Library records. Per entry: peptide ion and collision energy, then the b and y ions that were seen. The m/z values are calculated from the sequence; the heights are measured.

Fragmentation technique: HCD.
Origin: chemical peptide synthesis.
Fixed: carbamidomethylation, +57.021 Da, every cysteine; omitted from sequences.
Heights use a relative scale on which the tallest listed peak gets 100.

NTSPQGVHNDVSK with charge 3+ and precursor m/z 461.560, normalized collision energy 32
-----
147.113/15 y1
216.098/28 b2
234.145/29 y2
303.130/2 b3
333.213/16 y3
350.175/12 y6²⁺
399.709/2 y7²⁺
411.199/1 b8²⁺
428.220/17 y8²⁺
448.240/4 y4
468.220/2 b9²⁺
492.249/7 y9²⁺
540.775/100 y10²⁺
562.283/16 y5
584.291/26 y11²⁺
634.815/1 y12²⁺
699.342/29 y6
798.410/5 y7
855.432/40 y8
935.433/4 b9
983.490/8 y9
1080.543/2 y10
-----

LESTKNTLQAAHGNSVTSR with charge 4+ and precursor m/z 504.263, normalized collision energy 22
-----
175.119/1 y1
243.134/17 b2
262.151/1 y2
330.166/1 b3
363.199/4 y3
376.523/1 y11³⁺
387.703/2 b7²⁺
414.218/1 y12³⁺
429.215/1 y8²⁺
444.245/3 b8²⁺
447.901/1 y13³⁺
462.267/1 y4
464.733/1 y9²⁺
489.251/1 b14³⁺
500.252/14 y10²⁺
508.275/1 b9²⁺
518.262/1 b15³⁺
528.613/2 y15³⁺
549.299/1 y5
559.309/1 b5
562.296/3 y16³⁺
564.281/26 y11²⁺
591.306/100 y17³⁺
620.823/2 y12²⁺
634.321/20 y18³⁺
647.841/1 b12²⁺
671.347/1 y13²⁺
720.363/1 y7
728.369/2 y14²⁺
733.373/1 b14²⁺
774.399/4 b7
776.889/3 b15²⁺
792.416/1 y15²⁺
857.422/1 y8
887.483/1 b8
-----

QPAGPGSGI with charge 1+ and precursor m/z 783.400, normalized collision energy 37
-----
132.102/7 y1
189.123/11 y2
226.119/18 b2
276.155/16 y3
297.156/14 b3
333.177/5 y4
354.177/3 b4
430.230/100 y5
451.230/13 b5
487.251/42 y6
558.288/7 y7
595.283/3 b7
652.305/30 b8
655.341/13 y8
-----

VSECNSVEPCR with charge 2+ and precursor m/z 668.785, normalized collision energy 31
-----
175.119/7 y1
187.108/10 b2
316.150/3 b3
335.150/3 y2
431.198/1 y7²⁺
432.202/100 y3
476.181/3 b4
511.213/7 y8²⁺
561.245/52 y4
575.734/1 y9²⁺
590.224/3 b5
619.250/1 y10²⁺
660.313/31 y5
677.256/3 b6
747.345/35 y6
776.324/1 b7
861.388/37 y7
905.367/1 b8
1021.419/29 y8
1150.462/12 y9
1237.494/11 y10
-----

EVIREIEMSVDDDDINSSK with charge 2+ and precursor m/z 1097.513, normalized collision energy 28
-----
147.113/14 y1
234.145/40 y2
321.177/45 y3
435.220/100 y4
548.304/70 y5
663.331/68 y6
740.430/20 b6
778.358/40 y7
869.473/58 b7
893.385/61 y8
1000.513/45 b8
1008.412/46 y9
1032.991/20 y18²⁺
1186.614/40 b10
1194.512/20 y11
1301.641/59 b11
1646.721/16 b14
-----